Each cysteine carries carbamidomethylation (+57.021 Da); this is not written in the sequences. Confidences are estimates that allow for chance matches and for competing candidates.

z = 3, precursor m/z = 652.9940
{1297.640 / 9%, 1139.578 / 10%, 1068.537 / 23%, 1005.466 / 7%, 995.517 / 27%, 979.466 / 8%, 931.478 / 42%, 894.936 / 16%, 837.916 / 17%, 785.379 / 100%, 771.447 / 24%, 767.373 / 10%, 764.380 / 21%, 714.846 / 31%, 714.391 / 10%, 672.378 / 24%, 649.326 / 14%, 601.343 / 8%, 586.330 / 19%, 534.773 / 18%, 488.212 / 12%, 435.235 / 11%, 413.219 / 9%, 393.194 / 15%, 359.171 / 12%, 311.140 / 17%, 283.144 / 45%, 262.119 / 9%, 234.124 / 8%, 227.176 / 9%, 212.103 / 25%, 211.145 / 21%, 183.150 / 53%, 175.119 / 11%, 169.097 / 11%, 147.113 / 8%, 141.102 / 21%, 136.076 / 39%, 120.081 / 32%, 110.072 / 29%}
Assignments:
- 175.119: y1+ +R
- 601.343: y5+
- 672.378: y6+ +A
- 771.447: y7+ +V
- 931.478: y8+ +C
- 1068.537: y9+ +H
- 534.773: y9++
- 1139.578: y10+ +A
- 1297.640: y12+ +SA
- 649.326: y12++
- 714.846: y13++ +M
- 764.380: y14++ +V
- 837.916: y15++ +F
- 894.936: y16++ +N
- 169.097: b2+ +AP
- 141.102: a2+
- 212.103: int(PN)
- 234.124: int(NF-CO)
- 262.119: int(NF)
- 359.171: int(PNF)
- 110.072: Imm-H
- 120.081: Imm-F
Hits:
1. APNFVMSAAHCVANVNVR (confident, 99%)
Mods: only the fixed ones; Elemental formula: C83H133N27O24S2; Calculated mass: 1955.9458 Da; Share of listed intensity explained: 50%; Protein: Neutrophil elastase (ELANE, P08246); Measured neutral mass: 1955.960 Da; Residues the ladder does not order: A1-P2, S7-A8, N14-V17

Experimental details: The biological source of the sample is Homo sapiens. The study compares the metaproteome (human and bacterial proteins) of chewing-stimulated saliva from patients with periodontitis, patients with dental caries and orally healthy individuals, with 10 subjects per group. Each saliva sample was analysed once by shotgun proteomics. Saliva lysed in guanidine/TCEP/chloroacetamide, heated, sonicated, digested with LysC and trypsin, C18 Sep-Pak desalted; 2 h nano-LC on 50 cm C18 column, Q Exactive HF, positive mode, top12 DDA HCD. MS2 fragmentation method: HCD.